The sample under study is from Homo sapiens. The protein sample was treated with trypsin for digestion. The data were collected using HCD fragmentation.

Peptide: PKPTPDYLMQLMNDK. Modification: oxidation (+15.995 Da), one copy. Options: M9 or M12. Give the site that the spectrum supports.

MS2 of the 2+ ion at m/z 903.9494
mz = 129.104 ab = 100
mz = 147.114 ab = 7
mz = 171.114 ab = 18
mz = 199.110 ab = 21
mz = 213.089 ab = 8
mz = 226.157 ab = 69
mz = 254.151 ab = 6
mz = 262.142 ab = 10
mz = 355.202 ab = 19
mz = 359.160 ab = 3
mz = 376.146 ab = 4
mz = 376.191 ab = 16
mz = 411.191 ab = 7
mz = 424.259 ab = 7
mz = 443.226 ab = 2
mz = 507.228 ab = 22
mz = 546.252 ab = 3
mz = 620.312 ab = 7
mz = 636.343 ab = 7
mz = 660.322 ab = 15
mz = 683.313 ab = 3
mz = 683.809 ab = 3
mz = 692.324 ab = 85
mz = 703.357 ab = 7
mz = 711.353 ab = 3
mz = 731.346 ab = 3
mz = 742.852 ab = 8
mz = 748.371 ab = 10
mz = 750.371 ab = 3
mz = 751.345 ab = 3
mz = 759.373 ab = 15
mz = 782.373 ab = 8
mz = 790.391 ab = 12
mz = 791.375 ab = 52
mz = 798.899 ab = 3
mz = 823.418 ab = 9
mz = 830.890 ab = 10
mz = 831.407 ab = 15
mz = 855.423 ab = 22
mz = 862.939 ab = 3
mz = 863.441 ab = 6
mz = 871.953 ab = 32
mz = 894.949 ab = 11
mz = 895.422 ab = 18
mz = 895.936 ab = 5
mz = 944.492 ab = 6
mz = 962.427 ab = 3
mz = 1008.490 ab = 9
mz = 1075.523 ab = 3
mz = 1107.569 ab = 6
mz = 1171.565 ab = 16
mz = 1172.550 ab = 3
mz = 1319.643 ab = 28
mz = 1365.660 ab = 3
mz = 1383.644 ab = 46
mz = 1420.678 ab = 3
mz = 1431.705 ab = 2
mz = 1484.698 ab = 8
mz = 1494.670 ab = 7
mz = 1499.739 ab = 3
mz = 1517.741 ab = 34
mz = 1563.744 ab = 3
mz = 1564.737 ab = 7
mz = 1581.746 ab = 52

There is a fit between y4 at 507.228, y5 at 620.312 and y6 at 748.371 and M9, and none between y4 at 507.228, y5 at 620.312 and y6 at 748.371 and M12. M9 bears the modification, and the peptide is PKPTPDYLM[+15.9949]QLMNDK.

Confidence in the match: very strong, 99%
Peak assignments: [(147.114, "y1"), (262.142, "y2"), (376.191, "y3"), (507.228, "y4"), (620.312, "y5"), (748.371, "y6"), (1008.490, "y8"), (1171.565, "y9"), (1383.644, "y11"), (692.324, "y11²⁺"), (1484.698, "y12"), (742.852, "y12²⁺"), (1581.746, "y13"), (791.375, "y13²⁺"), (855.423, "y14²⁺"), (226.157, "b2"), (424.259, "b4"), (636.343, "b6"), (1431.705, "b12"), (830.890, "b14²⁺"), (129.104, "y1-H2O"), (359.160, "y3-NH3"), (731.346, "y6-NH3"), (831.407, "y7-CH4SO"), (944.492, "y8-CH4SO"), (1319.643, "y11-CH4SO"), (660.322, "y11-CH4SO²⁺"), (683.313, "y11-H2O²⁺"), (683.809, "y11-NH3²⁺"), (1517.741, "y13-CH4SO"), (1563.744, "y13-H2O"), (759.373, "y13-CH4SO²⁺"), (823.418, "y14-CH4SO²⁺"), (782.373, "b7-NH3"), (871.953, "parent-CH4SO²⁺"), (894.949, "parent-H2O²⁺"), (171.114, "int PT-CO"), (199.110, "int PT"), (213.089, "int PD"), (411.191, "int PTPD")]